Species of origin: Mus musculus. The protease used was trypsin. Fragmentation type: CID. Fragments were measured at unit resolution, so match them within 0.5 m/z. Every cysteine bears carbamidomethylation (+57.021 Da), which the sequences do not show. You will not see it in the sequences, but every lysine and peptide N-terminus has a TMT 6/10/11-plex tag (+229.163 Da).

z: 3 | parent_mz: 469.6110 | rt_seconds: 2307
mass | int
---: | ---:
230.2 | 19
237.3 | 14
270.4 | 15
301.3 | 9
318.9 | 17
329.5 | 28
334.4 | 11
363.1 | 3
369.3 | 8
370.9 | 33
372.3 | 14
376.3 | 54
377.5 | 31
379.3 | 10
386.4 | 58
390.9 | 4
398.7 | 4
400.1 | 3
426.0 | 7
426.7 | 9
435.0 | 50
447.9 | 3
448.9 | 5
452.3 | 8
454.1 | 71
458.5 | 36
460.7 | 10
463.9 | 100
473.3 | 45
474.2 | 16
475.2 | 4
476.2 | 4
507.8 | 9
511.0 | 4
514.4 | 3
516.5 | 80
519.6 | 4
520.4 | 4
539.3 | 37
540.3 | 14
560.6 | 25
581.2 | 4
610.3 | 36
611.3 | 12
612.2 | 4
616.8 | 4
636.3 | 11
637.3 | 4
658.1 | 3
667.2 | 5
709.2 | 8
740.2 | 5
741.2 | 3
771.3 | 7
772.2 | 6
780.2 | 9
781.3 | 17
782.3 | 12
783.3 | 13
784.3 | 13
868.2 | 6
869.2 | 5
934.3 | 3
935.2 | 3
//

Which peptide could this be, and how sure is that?
FHGSIYPK
Certainty: high, 90%
Not ruled out: -

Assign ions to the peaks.
376.3 (y1) | 473.3 (y2) | 237.3 (y2^2) | 636.3 (y3) | 318.9 (y3^2) | 514.4 (b2) | 329.5 (b4^2) | 771.3 (b5) | 386.4 (b5^2) | 516.5 (b7^2) | 463.9 (precursor-18^3) | 474.2 (y2 M+1) | 637.3 (y3 M+1)